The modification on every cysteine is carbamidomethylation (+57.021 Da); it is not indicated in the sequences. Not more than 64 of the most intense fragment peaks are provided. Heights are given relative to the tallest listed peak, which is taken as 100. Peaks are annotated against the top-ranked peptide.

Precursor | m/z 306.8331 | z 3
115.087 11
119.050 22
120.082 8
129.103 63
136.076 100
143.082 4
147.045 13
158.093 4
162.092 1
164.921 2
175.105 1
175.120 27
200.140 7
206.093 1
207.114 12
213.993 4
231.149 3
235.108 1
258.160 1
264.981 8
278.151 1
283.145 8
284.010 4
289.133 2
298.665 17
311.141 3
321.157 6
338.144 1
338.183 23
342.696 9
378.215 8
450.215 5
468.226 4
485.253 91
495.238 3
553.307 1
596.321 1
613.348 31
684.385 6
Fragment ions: 175.120 (y1 +R), 338.183 (y2 +Y), 485.253 (y3 +F), 613.348 (y4 +K), 684.385 (y5 +A), 342.696 (y5^2+), 378.215 (y6^2+ +A), 235.108 (b2 +YA), 158.093 (y1-NH3), 321.157 (y2-NH3), 468.226 (y3-NH3), 596.321 (y4-NH3), 298.665 (y4-NH3^2+), 207.114 (a2), 278.151 (a3), 115.087 (internal-AA-CO), 143.082 (internal-AA), 200.140 (internal-AK), 283.145 (internal-FY-CO), 311.141 (internal-FY), 120.082 (F immonium), 136.076 (Y immonium)
Top candidate: YAAKFYR 0.99
Modifications: none
Error: +1.7 ppm
Explained intensity: 74%
Backbone bonds with an ion: 6 of 6
Order taken from the database: none

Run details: The specimen is from Homo sapiens. enzyme=trypsin. The technique used to fragment the peptides was HCD.